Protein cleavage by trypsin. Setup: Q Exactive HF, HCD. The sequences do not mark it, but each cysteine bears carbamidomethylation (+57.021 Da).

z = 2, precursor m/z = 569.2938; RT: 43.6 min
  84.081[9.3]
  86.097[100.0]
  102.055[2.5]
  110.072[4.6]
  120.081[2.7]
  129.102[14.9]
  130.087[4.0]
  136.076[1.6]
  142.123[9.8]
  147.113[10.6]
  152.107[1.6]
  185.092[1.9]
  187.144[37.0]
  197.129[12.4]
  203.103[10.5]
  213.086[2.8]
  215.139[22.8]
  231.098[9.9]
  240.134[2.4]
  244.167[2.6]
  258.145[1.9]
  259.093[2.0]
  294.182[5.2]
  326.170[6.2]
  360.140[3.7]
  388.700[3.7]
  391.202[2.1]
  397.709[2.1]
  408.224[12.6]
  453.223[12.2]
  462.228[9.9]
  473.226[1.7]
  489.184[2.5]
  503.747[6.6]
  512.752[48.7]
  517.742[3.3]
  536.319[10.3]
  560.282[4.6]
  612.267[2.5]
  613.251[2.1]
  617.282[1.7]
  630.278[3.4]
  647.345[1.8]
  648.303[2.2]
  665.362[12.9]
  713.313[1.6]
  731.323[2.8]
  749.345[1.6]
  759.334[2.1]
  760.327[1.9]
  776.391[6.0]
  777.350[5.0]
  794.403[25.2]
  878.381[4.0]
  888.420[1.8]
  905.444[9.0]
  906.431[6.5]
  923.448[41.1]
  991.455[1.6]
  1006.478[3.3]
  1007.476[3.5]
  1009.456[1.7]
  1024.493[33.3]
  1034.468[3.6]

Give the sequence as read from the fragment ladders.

The uncharged mass of the precursor at m/z 569.2938 (2+) is 1136.573 Da.

We read the y series from the C-terminus, starting from water plus a proton (19.018):
y1 147.113: +128.095 = K
y2 294.182: +147.069 = F
y3 408.224: +114.042 = N
y4 536.319: +128.095 = K
y5 665.362: +129.043 = E
y6 794.403: +129.041 = E
y7 923.448: +129.045 = E
y8 1024.493: +101.045 = T
Gap between the last y ion and the whole peptide (MH+): 113.09 = L/I

b ions, from the N-terminus, starting at a proton (1.007):
b2 215.139: +214.132 = a gap (could be L/I + T, in either order)
b4 473.226: +258.087 = perhaps E + E

Record: peptide ITEEEKNFK, matched; mass 1136.571 Da, calculated. These steps cannot tell L from I.

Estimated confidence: confident
Fragment matches: 147.113 y1 | 294.182 y2 | 408.224 y3 | 536.319 y4 | 665.362 y5 | 794.403 y6 | 397.709 y6(2+) | 923.448 y7 | 462.228 y7(2+) | 1024.493 y8 | 512.752 y8(2+) | 215.139 b2 | 473.226 b4 | 129.102 y1-H2O | 130.087 y1-NH3 | 391.202 y3-NH3 | 647.345 y5-H2O | 776.391 y6-H2O | 388.700 y6-H2O(2+) | 905.444 y7-H2O | 453.223 y7-H2O(2+) | 1006.478 y8-H2O | 1007.476 y8-NH3 | 503.747 y8-H2O(2+) | 197.129 b2-H2O | 326.170 b3-H2O | 187.144 a2 | 560.282 p-H2O(2+) | 203.103 int. TE-CO | 213.086 int. TE-H2O | 231.098 int. TE | 240.134 int. EK-H2O | 258.145 int. EK | 259.093 int. EE | 360.140 int. TEE | 489.184 int. TEEE | 84.081 imm. K-NH3 | 86.097 imm. L/I | 102.055 imm. E | 120.081 imm. F